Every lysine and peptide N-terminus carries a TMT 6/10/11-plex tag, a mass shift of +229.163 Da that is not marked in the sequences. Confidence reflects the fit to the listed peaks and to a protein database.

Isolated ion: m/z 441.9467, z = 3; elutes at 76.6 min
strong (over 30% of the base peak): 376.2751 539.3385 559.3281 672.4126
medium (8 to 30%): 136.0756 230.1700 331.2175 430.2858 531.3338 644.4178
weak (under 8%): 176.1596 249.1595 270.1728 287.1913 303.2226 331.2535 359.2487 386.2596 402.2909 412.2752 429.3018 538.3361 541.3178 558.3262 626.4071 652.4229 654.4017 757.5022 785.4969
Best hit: TVELLYK (confidence 0.99)
Monoisotopic mass: 1322.8215 Da | Mass error: -2.5 ppm | Explained intensity: 96% | From protein: Phosphate carrier protein, mitochondrial (Mpcp2, Q9XZE4) | Location: 238-244 | Organism: Drosophila melanogaster | Neutral mass: 1322.818 Da | Order taken from the database: none
Labelled peaks: {"imm Y": 136.0756, "tag ion": 230.1700, "y2^2": 270.1728, "a1": 303.2226, "b1": 331.2175, "y1-NH3": 359.2487, "y1": 376.2751, "a2": 402.2909, "b2-H2O": 412.2752, "b2": 430.2858, "a3": 531.3338, "y2": 539.3385, "b3-H2O": 541.3178, "b3": 559.3281, "a4": 644.4178, "y3": 652.4229, "b4-H2O": 654.4017, "b4": 672.4126, "a5": 757.5022, "b5": 785.4969}

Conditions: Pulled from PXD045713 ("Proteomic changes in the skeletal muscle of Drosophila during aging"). In terms of species, the sample is from Drosophila melanogaster. Recorded for this sample: run type: fraction series; strain: w1118; material: thorax (skeletal muscle), male; mixed conditions: age 1 week and 8 weeks; fraction: 1. Protein digestion was performed with trypsin. Instrument: Orbitrap Fusion; fragmentation: HCD.